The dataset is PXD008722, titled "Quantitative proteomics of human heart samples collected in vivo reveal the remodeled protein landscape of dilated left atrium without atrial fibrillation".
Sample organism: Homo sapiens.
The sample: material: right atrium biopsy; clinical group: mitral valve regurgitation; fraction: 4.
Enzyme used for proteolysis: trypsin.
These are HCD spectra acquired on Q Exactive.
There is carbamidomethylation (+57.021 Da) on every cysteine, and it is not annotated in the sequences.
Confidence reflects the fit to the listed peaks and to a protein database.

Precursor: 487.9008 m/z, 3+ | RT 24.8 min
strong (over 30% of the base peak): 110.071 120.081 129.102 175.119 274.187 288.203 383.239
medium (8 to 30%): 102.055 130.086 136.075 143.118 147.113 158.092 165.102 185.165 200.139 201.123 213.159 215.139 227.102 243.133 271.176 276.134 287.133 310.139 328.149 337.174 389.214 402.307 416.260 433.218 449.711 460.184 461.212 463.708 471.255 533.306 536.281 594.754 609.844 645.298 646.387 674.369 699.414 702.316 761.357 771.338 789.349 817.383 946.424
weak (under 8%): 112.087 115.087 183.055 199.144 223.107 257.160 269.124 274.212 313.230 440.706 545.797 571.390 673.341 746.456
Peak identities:
175.119,y1 +R
274.187,y2 +V
389.214,y3 +D
536.281,y4 +F
673.341,y5 +H
337.174,y5++
433.218,b3 +FER
645.298,b5 +PD
702.316,b6 +G
789.349,b7 +S
463.708,b8++ +H
594.754,b10++ +FD
158.092,y1-NH3
257.160,y2-NH3
771.338,b7-H2O
761.357,a7
102.055,Imm-E
110.071,Imm-H
112.087,Imm-R-NH3
120.081,Imm-F
Sequence: FERPDGSHFDVR
Probability correct: 99%
Molecular formula: C64H92N20O20
Monoisotopic mass: 1460.6797 Da
Mass error: +0.6 ppm
Matched intensity: 45%
Backbone bonds with an ion: 8 of 11
Protein match: Polymerase delta-interacting protein 2 (POLDIP2, Q9Y2S7)